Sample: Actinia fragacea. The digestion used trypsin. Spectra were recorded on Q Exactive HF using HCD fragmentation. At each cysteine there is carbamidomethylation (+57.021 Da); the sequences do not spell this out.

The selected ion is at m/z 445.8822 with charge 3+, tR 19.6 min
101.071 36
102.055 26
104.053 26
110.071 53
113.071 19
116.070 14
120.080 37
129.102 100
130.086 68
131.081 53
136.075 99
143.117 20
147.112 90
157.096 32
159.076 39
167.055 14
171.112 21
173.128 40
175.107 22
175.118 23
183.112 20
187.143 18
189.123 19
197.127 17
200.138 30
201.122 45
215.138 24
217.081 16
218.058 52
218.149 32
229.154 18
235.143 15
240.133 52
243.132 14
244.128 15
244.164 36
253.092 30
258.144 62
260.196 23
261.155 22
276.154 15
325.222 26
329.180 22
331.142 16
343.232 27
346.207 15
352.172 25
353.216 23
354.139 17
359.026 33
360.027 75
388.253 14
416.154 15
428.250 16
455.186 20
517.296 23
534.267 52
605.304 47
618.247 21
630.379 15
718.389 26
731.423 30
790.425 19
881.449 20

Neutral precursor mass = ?
First m/z − 1.00728, then × 3: 1334.625 Da.

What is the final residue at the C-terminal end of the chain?
The residue is lysine (K).

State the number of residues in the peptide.
The peptide has 12 residues.

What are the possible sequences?
TTDHYLAGMQAK 0.99

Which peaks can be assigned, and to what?
imm Q = 101.071, imm M = 104.053, imm H = 110.071, y1-H2O = 129.102, y1-NH3 = 130.086, imm Y = 136.075, y1 = 147.112, a2 = 175.107, y2-H2O = 200.138, y2-NH3 = 201.122, y2 = 218.149, y3-NH3 = 329.180, int MQA = 331.142, y3 = 346.207, int TDH = 354.139, int DHY = 416.154, b4 = 455.186, y5 = 534.267, y6 = 605.304, b5 = 618.247, y7 = 718.389, y8 = 881.449

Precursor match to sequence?
Error -3.1 ppm vs. calculated m/z 445.8836.

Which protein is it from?
Hephaestin-like protein isoform X1 (LOC116308768, A0A6P8J5W3, Actinia tenebrosa), residues 713 to 724.

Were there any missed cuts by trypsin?
None.

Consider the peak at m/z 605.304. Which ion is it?
The peak at m/z 605.304 comes from y6, that is, the last 6 residues (AGMQAK), charge 1+.